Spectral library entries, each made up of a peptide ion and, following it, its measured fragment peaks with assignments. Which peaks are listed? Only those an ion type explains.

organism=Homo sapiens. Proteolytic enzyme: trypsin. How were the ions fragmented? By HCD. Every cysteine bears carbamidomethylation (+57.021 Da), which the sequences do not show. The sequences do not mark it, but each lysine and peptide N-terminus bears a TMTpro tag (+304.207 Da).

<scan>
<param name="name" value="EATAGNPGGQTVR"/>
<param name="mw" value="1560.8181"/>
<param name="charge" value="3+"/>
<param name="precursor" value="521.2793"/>
<mz>155.081 158.092 172.071 175.118 212.103 243.108 274.187 305.213 340.161 357.698 375.234 406.261 434.255 503.293 505.292 560.313 578.344 588.330 606.340 617.334 659.366 677.376 697.359 714.386 734.398 820.446 848.440 885.447</mz>
<RelativeIntensity>9 9 6 32 6 7 6 7 5 46 7 5 33 5 35 38 6 35 42 78 5 16 8 100 41 6 17 7</RelativeIntensity>
<assignment>"internal PG" "y1-NH3+" "internal GN" "y1+" "internal NP" "internal AGN" "y2+" "intact tag" "internal AGNP" "y7++" "y3+" "a1+" "b1+" "y4+" "b2+" "y5+" "a3+" "b3-H2O+" "b3+" "y6+" "b4-H2O+" "b4+" "y7-NH3+" "y7+" "b5+" "a6+" "b6+" "y9+"</assignment>
</scan>
Est. probability: 99%